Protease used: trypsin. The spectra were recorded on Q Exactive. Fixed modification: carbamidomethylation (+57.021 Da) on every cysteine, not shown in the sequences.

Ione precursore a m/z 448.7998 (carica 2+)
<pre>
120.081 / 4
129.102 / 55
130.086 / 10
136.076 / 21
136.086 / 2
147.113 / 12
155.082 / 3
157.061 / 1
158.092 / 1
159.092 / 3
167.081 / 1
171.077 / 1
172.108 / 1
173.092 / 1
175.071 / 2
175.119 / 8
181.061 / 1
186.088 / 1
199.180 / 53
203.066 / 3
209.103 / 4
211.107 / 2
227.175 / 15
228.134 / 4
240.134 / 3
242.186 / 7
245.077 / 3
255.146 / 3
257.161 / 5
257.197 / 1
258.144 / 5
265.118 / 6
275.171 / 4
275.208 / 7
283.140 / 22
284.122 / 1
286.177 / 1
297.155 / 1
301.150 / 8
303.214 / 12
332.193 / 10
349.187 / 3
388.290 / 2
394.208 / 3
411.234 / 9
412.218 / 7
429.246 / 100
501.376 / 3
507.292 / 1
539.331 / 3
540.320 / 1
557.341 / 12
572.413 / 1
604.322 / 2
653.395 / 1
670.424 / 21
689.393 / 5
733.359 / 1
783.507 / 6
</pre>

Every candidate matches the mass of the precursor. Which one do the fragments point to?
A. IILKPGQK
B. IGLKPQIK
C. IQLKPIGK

Final answer: A, IILKPGQK. Totals of matched b and y ions: 8 for A, 2 for B and 2 for C.

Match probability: 0.99
Labelled peaks:
mz,ion
147.113,y1+
275.171,y2+
332.193,y3+
429.246,y4+
557.341,y5+
670.424,y6+
783.507,y7+
227.175,b2+
129.102,y1-H2O+
130.086,y1-NH3+
257.161,y2-H2O+
258.144,y2-NH3+
411.234,y4-H2O+
412.218,y4-NH3+
653.395,y6-NH3+
199.180,a2+
155.082,int(PG)
158.092,int(GQ-CO)
186.088,int(GQ)
242.186,int(LK)
283.140,int(PGQ)